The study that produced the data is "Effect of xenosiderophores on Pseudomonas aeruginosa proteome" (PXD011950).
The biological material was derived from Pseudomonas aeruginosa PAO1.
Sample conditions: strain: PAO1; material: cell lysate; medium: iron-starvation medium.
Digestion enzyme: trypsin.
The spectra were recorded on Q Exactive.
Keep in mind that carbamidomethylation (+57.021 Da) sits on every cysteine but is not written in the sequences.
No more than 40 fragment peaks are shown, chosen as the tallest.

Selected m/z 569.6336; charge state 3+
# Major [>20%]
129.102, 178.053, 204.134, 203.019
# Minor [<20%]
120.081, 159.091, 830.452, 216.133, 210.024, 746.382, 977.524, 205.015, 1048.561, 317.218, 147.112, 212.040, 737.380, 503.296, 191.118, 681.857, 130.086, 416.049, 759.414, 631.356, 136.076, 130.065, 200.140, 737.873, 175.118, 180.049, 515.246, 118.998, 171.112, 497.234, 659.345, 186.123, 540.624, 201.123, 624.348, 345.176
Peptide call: SKEDAKAFAQQWLGK
Probability: 0.99
PTMs: none
Molecular formula: C77H119N21O23
Precursor error: +0.1 ppm
Share of listed intensity explained: 67%
Cleavages seen: 13 of 14
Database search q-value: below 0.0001
Species: Pseudomonas aeruginosa
Neutral mass: 1705.879 Da
Interpreted peaks: immonium F (120.081); y1-18 (129.102); y1-17 (130.086); y1 (147.112); immonium W (159.091); int LG (171.112); y2-18 (186.123); int AK (200.140); y2 (204.134); b2 (216.133); y3 (317.218); b3 (345.176); y4 (503.296); y14^3+ (540.624); y11^2+ (624.348); y5 (631.356); y12^2+ (681.857); y13-18^2+ (737.380); y13-17^2+ (737.873); y13^2+ (746.382); y6 (759.414); y7 (830.452); y8 (977.524); y9 (1048.561)